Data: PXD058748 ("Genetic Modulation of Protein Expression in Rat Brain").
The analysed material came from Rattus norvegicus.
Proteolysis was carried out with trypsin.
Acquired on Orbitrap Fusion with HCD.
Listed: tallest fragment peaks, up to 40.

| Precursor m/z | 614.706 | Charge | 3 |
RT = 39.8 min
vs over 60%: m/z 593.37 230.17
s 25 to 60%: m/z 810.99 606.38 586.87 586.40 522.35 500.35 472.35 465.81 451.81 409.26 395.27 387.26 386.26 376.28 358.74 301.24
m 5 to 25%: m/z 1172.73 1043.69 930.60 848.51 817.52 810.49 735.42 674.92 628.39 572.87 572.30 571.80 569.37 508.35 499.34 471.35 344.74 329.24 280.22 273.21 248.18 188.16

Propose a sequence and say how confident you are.
(+229.16)-K(+229.16)ETLLEM(+15.99)FK(+229.16), probability 99%

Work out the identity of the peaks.
y1 = 376.28, b2^2+ = 358.74, b3 = 817.52, b3^2+ = 409.26, b4 = 930.60, b4^2+ = 465.81, b5 = 1043.69, b5^2+ = 522.35, b6 = 1172.73, b6^2+ = 586.87, y3-CH4SO = 606.38, y4-CH4SO = 735.42, y5-CH4SO = 848.51, p-CH4SO^3+ = 593.37, tag ion = 230.17

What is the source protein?
Threonine--tRNA ligase 1, cytoplasmic (Tars1, Q5XHY5), residues 195 to 203.

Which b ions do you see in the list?
b2, b3, b4, b5 and b6.

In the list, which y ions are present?
y1.

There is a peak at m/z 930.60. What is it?
m/z 930.60: b4, the first 4 residues (KETL), charge 1+.